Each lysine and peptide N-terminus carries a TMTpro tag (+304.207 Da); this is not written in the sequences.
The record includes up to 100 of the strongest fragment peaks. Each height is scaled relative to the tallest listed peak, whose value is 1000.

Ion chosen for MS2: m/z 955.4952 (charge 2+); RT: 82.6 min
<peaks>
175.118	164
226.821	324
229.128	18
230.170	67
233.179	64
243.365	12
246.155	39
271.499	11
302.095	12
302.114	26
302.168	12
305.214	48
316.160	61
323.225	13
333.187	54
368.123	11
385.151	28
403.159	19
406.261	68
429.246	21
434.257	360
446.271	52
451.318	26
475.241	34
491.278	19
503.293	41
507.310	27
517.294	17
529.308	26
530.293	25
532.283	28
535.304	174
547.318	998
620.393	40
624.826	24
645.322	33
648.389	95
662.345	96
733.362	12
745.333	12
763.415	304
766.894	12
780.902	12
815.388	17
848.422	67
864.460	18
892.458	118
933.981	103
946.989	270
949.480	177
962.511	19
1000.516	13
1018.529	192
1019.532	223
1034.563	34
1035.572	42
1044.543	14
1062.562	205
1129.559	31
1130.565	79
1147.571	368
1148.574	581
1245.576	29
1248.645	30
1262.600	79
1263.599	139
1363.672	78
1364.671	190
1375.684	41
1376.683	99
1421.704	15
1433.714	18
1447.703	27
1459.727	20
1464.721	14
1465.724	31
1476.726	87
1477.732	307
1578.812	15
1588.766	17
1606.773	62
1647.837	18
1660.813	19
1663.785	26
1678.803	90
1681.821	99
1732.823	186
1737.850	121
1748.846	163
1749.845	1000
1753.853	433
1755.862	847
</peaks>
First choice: ETIDEGLWDTLSAR
Confidence: 0.99
Runners-up: none in contention
Modifications: only the fixed ones | Elemental formula: C77[13C]7H133N19[15N]2O29 | Bonds covered: 13 of 13 | Precursor neutral mass: 1908.976 Da
Fragment annotation: 175.12 = y1; 229.13 = y2-NH3; 246.16 = y2; 302.11 = WD internal; 302.17 = TLS internal; 305.21 = intact tag; 316.16 = y3-NH3; 333.19 = y3; 385.15 = WDT-H2O internal; 403.16 = WDT internal; 406.26 = a1; 429.25 = y4-NH3; 434.26 = b1; 446.27 = y4; 507.31 = a2; 517.29 = b2-H2O; 529.31 = y5-H2O; 530.29 = y5-NH3; 535.30 = b2; 547.32 = y5; 620.39 = a3; 645.32 = y6-NH3; 648.39 = b3; 662.35 = y6; 763.42 = b4; 848.42 = y7; 864.46 = a5; 892.46 = b5; 946.99 = precursor-NH3^2; 949.48 = b6; 1000.52 = y9-H2O; 1018.53 = y9; 1019.53 = y9 isotope; 1034.56 = a7; 1035.57 = a7 isotope; 1044.54 = b7-H2O; 1062.56 = b7; 1129.56 = y10-H2O; 1147.57 = y10; 1245.58 = y11-NH3; 1248.65 = b8; 1262.60 = y11; 1363.67 = b9; 1375.68 = y12; 1464.72 = b10; 1476.73 = y13

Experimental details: Enzyme used for proteolysis: trypsin. Instrument used: Orbitrap Fusion Lumos.